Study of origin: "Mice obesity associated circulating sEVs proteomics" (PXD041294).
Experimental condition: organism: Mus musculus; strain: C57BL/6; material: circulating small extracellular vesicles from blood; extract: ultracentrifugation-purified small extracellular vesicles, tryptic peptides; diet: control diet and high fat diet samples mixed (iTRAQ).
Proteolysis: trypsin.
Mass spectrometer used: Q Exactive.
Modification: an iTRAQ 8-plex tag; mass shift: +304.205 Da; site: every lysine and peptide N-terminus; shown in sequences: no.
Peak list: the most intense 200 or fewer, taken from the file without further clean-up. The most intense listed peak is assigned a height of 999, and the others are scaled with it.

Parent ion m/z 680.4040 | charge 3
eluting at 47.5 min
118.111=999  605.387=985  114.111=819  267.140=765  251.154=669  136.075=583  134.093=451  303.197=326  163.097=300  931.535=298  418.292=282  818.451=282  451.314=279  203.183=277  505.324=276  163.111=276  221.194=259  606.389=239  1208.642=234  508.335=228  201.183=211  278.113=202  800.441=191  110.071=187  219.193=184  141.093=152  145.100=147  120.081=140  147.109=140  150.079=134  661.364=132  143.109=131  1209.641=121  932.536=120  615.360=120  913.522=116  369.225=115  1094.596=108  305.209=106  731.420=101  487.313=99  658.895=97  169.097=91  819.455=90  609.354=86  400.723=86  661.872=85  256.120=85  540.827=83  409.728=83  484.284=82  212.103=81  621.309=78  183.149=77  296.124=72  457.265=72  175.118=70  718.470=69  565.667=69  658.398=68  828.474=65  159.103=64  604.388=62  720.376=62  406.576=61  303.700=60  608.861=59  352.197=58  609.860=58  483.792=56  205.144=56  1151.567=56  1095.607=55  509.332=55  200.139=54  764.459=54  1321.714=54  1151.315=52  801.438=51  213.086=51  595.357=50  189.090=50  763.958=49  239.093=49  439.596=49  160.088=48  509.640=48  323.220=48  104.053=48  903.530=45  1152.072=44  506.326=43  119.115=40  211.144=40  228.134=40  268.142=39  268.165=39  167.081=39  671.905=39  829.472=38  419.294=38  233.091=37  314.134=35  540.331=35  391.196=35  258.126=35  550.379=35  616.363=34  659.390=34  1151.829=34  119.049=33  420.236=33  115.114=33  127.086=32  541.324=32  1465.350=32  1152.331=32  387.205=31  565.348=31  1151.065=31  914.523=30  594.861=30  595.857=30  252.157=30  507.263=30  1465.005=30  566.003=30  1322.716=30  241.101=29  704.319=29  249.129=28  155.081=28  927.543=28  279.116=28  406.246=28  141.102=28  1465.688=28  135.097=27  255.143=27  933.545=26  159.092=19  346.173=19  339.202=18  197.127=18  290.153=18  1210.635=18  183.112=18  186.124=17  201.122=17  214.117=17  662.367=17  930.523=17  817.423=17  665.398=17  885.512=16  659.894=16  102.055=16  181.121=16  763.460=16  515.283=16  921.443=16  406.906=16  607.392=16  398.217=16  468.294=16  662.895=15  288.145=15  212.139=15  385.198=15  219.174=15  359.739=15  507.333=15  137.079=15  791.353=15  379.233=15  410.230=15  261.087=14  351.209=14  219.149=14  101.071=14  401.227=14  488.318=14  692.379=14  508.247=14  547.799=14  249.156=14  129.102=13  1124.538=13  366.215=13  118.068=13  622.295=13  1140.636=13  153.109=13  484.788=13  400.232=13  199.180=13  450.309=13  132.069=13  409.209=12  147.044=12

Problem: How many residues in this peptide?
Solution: 13 residues.

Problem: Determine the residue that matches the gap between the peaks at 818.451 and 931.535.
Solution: gap=113.084; residue=leucine or isoleucine (L/I); residue mass=113.084

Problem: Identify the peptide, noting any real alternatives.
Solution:
- LSPQ[Deamidated]SIYNLLPGK - 98%

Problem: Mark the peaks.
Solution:
reporter: 118.11
y3: 605.39
reporter: 114.11
Y immonium: 136.08
y3^2+: 303.20
b6: 931.54
b1: 418.29
b5: 818.45
y1: 451.31
b2: 505.32
y3 13C: 606.39
b8: 1208.64
y2: 508.34
b5-18: 800.44
b8 13C: 1209.64
b6 13C: 932.54
b6-18: 913.52
b7: 1094.60
cleaved tag: 305.21
b4: 731.42
b2-18: 487.31
b5 13C: 819.46
int SPQ[Deamidated]-18: 296.12
y4: 718.47
y3^2+ 13C: 303.70
b7 13C: 1095.61
b9: 1321.71
b5-18 13C: 801.44
b2 13C: 506.33
reporter: 119.12
int LPG: 268.17
b1 13C: 419.29
int SPQ[Deamidated]: 314.13
int IYN: 391.20
reporter: 115.11
b6-18 13C: 914.52
b9 13C: 1322.72
int PQ[Deamidated]SIYN: 704.32
b6 13C2: 933.55
b8 13C2: 1210.64
y3 13C2: 607.39
y4^2+: 359.74
b2 13C2: 507.33
Y immonium 13C: 137.08
b2-18 13C: 488.32